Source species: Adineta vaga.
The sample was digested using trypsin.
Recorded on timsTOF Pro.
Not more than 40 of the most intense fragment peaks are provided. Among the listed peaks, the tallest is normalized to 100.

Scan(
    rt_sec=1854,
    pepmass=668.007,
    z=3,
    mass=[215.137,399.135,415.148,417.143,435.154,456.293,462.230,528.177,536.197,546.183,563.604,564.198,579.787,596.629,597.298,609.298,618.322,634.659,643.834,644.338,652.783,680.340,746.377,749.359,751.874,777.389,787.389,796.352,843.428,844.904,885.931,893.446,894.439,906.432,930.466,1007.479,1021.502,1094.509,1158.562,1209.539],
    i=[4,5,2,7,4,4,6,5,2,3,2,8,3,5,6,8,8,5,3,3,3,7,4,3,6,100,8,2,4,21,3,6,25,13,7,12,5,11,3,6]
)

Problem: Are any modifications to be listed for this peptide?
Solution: No modification to report.

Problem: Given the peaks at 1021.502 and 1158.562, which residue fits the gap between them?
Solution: With a residue mass of 137.059, histidine (H) matches the gap of 137.060.

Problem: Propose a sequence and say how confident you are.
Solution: TLVDASEKHQFQTEVNR
Estimated probability: 99%

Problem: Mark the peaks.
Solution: y15^2 = 894.439 | y14^2 = 844.904 | y13^2 = 787.389 | y5 = 618.322 | y12^2 = 751.874 | y7 = 893.446 | y15^3 = 596.629 | y8 = 1021.502 | y6 = 746.377 | b2 = 215.137 | y10^2+i = 644.338 | y9 = 1158.562 | y15-NH3^2 = 885.931 | y10^2 = 643.834 | y9^2 = 579.787 | y14^3 = 563.604